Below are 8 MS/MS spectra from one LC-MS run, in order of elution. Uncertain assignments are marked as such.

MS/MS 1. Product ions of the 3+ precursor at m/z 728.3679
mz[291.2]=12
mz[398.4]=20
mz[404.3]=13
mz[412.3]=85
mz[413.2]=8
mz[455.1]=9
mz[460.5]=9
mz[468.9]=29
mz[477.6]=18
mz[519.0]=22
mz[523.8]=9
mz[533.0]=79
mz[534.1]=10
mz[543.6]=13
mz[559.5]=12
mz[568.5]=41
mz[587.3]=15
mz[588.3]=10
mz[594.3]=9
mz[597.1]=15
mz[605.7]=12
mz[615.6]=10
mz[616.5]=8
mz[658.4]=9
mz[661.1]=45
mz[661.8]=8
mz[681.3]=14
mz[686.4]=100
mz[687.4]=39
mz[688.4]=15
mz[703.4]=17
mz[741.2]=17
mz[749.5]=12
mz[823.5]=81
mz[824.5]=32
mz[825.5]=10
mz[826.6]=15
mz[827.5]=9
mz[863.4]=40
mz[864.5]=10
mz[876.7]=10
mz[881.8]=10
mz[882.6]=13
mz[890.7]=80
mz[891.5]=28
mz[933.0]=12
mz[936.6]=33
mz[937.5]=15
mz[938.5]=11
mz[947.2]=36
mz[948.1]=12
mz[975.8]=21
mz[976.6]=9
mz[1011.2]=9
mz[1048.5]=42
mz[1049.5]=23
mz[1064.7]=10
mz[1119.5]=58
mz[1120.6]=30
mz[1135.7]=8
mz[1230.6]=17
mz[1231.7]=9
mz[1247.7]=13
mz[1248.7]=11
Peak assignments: y3 = 291.2; y4 = 404.3; b6 2+ = 412.3; b7 2+ = 468.9; b8 2+ or y15 3+ = 533.0; b9-H2O 2+ = 559.5; b9 2+ = 568.5; b4 = 587.3; b15 3+ = 594.3; b10 2+ = 597.1; a5 = 658.4; b11 2+ = 661.1; b5 = 686.4; b5 M+1 = 687.4; y7 = 703.4; y14 2+ = 749.5; b6 = 823.5; b6 M+1 = 824.5; b14 2+ = 826.6; y8 = 863.4; y8 M+1 = 864.5; b15 2+ = 890.7; b7 = 936.6; b7 M+1 = 937.5; b16 2+ = 947.2; b17 2+ = 975.8; y10 = 1048.5; y10 M+1 = 1049.5; b8 = 1064.7; y11 = 1119.5; y11 M+1 = 1120.6; b9 = 1135.7; y12-NH3 = 1230.6; y12-NH3 M+1 = 1231.7; y12 = 1247.7; y12 M+1 = 1248.7
Candidate: MRE[Carbamidomethyl]IVHIQAGQC[Carbamidomethyl]GNQIGSK - 45% / M[Carbamidomethyl]REIVHIQAGQC[Carbamidomethyl]GNQIGSK - 25% / none of these - 30%
The peaks do not settle the modification site.
Measured neutral mass: 2182.082 Da

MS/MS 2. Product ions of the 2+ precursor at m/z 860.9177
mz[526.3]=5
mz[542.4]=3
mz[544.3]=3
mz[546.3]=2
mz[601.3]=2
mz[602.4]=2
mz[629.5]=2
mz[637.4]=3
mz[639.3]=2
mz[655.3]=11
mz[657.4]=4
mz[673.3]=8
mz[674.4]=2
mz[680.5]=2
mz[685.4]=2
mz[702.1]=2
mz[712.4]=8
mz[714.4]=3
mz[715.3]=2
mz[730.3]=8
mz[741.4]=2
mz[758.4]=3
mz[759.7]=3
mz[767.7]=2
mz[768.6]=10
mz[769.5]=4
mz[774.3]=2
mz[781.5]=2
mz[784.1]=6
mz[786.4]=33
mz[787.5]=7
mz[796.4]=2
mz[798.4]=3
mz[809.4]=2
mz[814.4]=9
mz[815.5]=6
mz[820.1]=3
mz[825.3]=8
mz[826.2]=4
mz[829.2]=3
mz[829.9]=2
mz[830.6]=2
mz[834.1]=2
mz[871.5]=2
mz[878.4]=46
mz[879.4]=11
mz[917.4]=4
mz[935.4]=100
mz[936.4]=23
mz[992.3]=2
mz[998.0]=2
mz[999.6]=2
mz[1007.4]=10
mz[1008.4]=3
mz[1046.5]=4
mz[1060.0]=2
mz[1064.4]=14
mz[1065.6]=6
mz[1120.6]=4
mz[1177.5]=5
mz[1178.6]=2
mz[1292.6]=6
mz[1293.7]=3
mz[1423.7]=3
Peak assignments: b5-H2O = 526.3; b5 = 544.3; b6-H2O = 639.3; b6 = 657.4; y5 = 680.5; y12 2+ = 712.4; a7 = 758.4; b7 = 786.4; b7 M+1 = 787.5; y8-H2O = 917.4; y8 = 935.4; y8 M+1 = 936.4; y9-H2O = 1046.5; y9 = 1064.4; y9 M+1 = 1065.6; y10 = 1177.5; y10 M+1 = 1178.6; y11 = 1292.6; y11 M+1 = 1293.7; y12 = 1423.7
Candidate: AILMDLEPGTM[Oxidation]D[Carbamidomethyl]SVR - 70% / none of these - 30%
Measured neutral mass: 1719.821 Da

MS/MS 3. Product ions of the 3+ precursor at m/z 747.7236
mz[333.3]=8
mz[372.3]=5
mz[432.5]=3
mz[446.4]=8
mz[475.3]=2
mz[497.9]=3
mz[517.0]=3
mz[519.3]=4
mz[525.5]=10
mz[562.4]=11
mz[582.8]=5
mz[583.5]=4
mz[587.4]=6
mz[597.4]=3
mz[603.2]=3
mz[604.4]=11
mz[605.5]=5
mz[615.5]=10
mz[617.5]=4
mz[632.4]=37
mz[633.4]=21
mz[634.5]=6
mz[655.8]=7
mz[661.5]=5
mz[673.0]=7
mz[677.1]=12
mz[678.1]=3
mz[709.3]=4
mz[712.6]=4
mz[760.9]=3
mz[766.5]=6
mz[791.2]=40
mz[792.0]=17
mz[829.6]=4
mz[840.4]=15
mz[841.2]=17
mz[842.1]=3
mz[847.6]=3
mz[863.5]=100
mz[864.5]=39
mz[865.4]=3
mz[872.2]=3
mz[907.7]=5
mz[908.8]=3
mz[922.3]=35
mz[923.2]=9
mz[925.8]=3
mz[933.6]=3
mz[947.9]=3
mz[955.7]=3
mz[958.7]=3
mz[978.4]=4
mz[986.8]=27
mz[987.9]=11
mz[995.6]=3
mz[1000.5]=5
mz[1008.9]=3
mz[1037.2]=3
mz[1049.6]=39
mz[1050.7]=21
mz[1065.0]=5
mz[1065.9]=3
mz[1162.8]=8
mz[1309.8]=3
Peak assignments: b5 = 562.4; y10 2+ = 582.8; b12-H2O 2+ = 615.5; y5 = 617.5; b6 = 661.5; y12 2+ = 677.1; y14 2+ = 791.2; y15 2+ = 840.4; y7 = 847.6; y16 2+ = 922.3; y17 2+ = 986.8
Candidate: LGVEYVVESTGLFTEAD[Carbamidomethyl]KAR - 45% / LGVEYVVESTGLFTE[Carbamidomethyl]ADKAR - 15% / LGVEYVVESTGLFTEADK[Carbamidomethyl]AR - 10% / none of these - 30%
The peaks do not settle the modification site.
Measured neutral mass: 2240.149 Da

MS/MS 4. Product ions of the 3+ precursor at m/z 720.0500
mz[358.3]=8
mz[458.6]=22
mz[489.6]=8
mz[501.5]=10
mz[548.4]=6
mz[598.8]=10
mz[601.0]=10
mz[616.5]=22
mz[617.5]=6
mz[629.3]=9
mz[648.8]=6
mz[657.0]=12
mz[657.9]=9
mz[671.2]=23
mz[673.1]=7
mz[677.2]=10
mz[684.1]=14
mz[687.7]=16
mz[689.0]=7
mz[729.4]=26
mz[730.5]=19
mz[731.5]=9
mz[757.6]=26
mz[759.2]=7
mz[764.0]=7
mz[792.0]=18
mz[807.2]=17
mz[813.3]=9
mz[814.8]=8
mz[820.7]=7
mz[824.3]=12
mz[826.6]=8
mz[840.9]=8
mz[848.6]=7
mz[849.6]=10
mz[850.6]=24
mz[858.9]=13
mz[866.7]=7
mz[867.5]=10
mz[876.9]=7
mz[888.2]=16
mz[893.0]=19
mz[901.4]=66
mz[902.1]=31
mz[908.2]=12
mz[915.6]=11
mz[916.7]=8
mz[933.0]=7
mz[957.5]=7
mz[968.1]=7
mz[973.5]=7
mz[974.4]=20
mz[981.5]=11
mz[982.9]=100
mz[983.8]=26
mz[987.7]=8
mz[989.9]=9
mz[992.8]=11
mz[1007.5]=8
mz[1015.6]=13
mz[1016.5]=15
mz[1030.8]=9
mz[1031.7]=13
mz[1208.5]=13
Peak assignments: b3 = 358.3; y4 = 501.5; y5 = 616.5; y5 M+1 = 617.5; y11 2+ = 629.3; b12-H2O 2+ = 657.0; y6 or y13 2+ = 729.4; y14 2+ = 757.6; y15 2+ = 850.6; y16 2+ = 901.4; y8 = 915.6; y17 2+ = 982.9; b9 = 1015.6; y9 = 1030.8
Candidate: GHYTE[Carbamidomethyl]GAELIDSVLDVVRK - 55% / GHYTEGAE[Carbamidomethyl]LIDSVLDVVRK - 15% / none of these - 30%
The peaks do not settle the modification site.
Measured neutral mass: 2157.128 Da

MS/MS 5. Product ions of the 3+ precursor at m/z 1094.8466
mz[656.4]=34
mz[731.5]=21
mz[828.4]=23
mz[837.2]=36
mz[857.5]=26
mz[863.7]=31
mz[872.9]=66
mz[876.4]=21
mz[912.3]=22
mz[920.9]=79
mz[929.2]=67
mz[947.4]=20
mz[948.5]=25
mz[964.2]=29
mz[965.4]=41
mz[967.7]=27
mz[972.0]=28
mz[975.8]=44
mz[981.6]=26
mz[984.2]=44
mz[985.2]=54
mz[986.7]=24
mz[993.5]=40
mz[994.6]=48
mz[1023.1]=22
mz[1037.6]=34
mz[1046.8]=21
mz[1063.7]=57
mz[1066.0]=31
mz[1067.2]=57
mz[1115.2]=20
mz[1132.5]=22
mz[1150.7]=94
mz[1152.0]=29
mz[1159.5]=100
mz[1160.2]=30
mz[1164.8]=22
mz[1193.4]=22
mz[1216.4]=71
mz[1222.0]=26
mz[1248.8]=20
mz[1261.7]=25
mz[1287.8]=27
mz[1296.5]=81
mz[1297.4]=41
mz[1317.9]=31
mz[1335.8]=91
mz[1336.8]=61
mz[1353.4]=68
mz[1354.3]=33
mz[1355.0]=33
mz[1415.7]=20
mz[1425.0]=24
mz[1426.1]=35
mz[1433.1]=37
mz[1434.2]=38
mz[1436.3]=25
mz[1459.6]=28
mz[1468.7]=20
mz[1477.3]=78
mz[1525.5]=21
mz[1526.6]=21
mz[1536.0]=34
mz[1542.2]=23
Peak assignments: y7 = 731.5; y18 2+ = 837.2; y19 2+ = 872.9; y20 2+ = 929.2; b8-H2O = 947.4; b8 = 965.4; y21 2+ = 993.5; y11 = 1063.7; y22 2+ = 1067.2; b10-H2O = 1132.5; y24 2+ = 1159.5; y12 = 1164.8; y25 2+ = 1216.4; y14-NH3 = 1261.7; y26 2+ = 1296.5; y15 = 1335.8; y15 M+1 = 1336.8; y28-H2O 2+ = 1425.0; y29 2+ = 1477.3; b30 2+ = 1525.5; y17 = 1536.0
Candidate: EAESC[Carbamidomethyl]DC[Carbamidomethyl]LQGFQ[Deamidated]IAHSLGGGTGSGMGTLLISK - 85% / none of these - 15%
Mods: carbamidomethylation on C5, carbamidomethylation on C7 and deamidation on Q12
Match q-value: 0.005
Measured neutral mass: 3281.518 Da

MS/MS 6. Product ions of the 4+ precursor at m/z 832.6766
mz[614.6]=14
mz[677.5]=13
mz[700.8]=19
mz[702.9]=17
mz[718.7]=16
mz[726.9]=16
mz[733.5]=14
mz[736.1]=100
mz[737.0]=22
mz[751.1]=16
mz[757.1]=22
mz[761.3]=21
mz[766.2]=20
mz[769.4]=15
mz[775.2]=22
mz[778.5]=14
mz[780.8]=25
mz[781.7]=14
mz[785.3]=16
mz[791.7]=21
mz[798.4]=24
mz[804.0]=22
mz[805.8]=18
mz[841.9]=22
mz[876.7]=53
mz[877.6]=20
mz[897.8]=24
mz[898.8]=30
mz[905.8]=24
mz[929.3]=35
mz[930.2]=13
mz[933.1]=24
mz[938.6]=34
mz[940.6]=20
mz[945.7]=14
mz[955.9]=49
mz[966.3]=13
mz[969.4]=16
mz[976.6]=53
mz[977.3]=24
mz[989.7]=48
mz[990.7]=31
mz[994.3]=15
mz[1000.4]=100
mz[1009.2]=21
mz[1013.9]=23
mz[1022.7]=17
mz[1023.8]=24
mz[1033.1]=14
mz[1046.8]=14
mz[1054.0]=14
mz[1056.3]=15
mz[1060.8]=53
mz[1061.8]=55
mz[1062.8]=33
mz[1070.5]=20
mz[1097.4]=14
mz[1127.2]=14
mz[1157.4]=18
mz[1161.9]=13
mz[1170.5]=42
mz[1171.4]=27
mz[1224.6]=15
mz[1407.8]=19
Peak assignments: y6 = 614.6; b15 2+ = 736.1; y8 = 876.7; y8 M+1 = 877.6; b27 3+ = 938.6; b19 2+ = 955.9; b28 3+ = 976.6; y9 = 989.7; y9 M+1 = 990.7; y10 = 1060.8; b23 2+ = 1170.5
Candidate: KAGHVTSVGD[Carbamidomethyl]EGGFAPNLDNDEALDFVIAAIK - 15% / KAGH[Carbamidomethyl]VTSVGDEGGFAPNLDNDEALDFVIAAIK - 10% / KAGHVTSVGDE[Carbamidomethyl]GGFAPNLDNDEALDFVIAAIK - 5% / none of these - 70%
The peaks do not settle the modification site.
Measured neutral mass: 3326.677 Da

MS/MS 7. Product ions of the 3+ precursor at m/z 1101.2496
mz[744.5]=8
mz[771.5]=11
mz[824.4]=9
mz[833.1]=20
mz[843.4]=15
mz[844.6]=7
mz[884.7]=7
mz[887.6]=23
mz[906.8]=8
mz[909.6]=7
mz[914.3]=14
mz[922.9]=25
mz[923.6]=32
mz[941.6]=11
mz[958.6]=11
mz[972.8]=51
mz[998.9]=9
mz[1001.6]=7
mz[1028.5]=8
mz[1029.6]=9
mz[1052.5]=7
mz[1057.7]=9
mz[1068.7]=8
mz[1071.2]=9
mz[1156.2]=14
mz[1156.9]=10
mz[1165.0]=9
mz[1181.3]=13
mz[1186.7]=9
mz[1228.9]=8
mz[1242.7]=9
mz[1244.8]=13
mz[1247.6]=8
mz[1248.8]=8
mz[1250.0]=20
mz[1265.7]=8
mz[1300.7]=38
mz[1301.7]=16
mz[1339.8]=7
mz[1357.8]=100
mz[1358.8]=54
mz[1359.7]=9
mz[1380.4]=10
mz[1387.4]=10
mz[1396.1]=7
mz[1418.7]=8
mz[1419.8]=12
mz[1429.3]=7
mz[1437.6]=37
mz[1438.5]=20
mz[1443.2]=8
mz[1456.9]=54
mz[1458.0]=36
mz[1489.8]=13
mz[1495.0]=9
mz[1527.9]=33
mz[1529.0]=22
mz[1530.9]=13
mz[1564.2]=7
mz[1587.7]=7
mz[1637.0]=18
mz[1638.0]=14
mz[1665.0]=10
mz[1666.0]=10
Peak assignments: y7 = 771.5; y18 2+ = 833.1; b8-NH3 = 843.4; b8-NH3 M+1 = 844.6; y8 = 884.7; b16 2+ = 887.6; y19 2+ = 906.8; b17 2+ = 922.9; y9 = 941.6; y29 3+ = 958.6; b18 2+ = 972.8; y21 2+ = 998.9; b20 2+ = 1029.6; y11-NH3 = 1068.7; y24 2+ = 1165.0; y12 = 1186.7; y26 2+ = 1250.0; b26 2+ = 1265.7; y14 or y27 2+ = 1300.7; y15-H2O = 1339.8; y15 = 1357.8; y15 M+1 = 1358.8; y28 2+ = 1380.4; b13 = 1418.7; y29 2+ = 1437.6; y16 = 1456.9; y16 M+1 = 1458.0; b14 = 1489.8; y30 2+ = 1495.0; y17 = 1527.9; y17 M+1 = 1529.0; b32 2+ = 1564.2; b15 = 1637.0; b15 M+1 = 1638.0; y18 = 1665.0; y18 M+1 = 1666.0
Candidate: KLADNC[Carbamidomethyl]TGLQGFLAFHAVGGGTGSGLGALLLER isolated at M+1 - 55% / none of these - 45%
Measured neutral mass: 3300.727 Da (M+1 peak)

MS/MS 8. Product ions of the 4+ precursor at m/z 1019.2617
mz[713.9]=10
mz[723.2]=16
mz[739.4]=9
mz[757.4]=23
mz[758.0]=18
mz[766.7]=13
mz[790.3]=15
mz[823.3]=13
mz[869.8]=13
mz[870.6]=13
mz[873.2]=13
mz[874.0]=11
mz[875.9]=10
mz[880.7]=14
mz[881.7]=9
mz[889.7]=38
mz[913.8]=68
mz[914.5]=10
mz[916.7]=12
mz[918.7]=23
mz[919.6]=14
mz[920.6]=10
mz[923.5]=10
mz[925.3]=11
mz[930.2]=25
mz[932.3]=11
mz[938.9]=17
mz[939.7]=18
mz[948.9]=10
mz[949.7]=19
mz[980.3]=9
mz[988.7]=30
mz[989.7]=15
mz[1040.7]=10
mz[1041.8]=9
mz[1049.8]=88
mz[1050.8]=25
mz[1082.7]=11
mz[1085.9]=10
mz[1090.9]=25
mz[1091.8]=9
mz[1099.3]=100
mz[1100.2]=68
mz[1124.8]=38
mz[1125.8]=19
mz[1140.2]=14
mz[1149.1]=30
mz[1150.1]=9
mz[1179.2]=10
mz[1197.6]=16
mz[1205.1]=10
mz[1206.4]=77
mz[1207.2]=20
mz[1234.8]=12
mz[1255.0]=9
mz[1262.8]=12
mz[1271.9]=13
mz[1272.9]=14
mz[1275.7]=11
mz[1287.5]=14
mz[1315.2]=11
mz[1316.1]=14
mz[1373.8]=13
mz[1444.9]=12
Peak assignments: b16 2+ = 889.7; y16 2+ = 913.8; y8 = 918.7; y8 M+1 = 919.6; b18 2+ = 988.7; y19 2+ = 1049.8; b10 = 1082.7; y20 2+ = 1099.3; b21 2+ = 1124.8; y22 2+ = 1206.4; y11 = 1262.8; y23 2+ or b35 3+ = 1271.9; y24 2+ = 1315.2; b12 = 1373.8
Candidate: TIVMGVNHTEYQASMDVVSNASC[Carbamidomethyl]TTNC[Carbamidomethyl]LAPLVHVLLK isolated at M+1 - 50% / TIVMGVNHTEYQASMDVVSN[Deamidated]ASC[Carbamidomethyl]TTNC[Carbamidomethyl]LAPLVHVLLK - 15% / TIVMGVNHTEYQASMDVVSNASC[Carbamidomethyl]TTN[Deamidated]C[Carbamidomethyl]LAPLVHVLLK - 10% / none of these - 25%
Measured neutral mass: 4073.018 Da (M+1 peak)

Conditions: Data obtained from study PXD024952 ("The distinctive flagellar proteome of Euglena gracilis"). Organism(s): Euglena gracilis. Flagella released by ethanol treatment and collected by differential centrifugation; pellicle isolated by sonication and sucrose gradient; whole cell lysate by sonication. Short in-gel SDS-PAGE with tryptic digest; nano LC-MS/MS on Orbitrap Velos Pro. Recorded for this sample: strain: Z1; medium: Hutner's medium; material: flagellar fraction. The protease here was trypsin. Fragmentation: CID; instrument: LTQ Orbitrap Velos. Fragment m/z values are accurate only to about 0.5.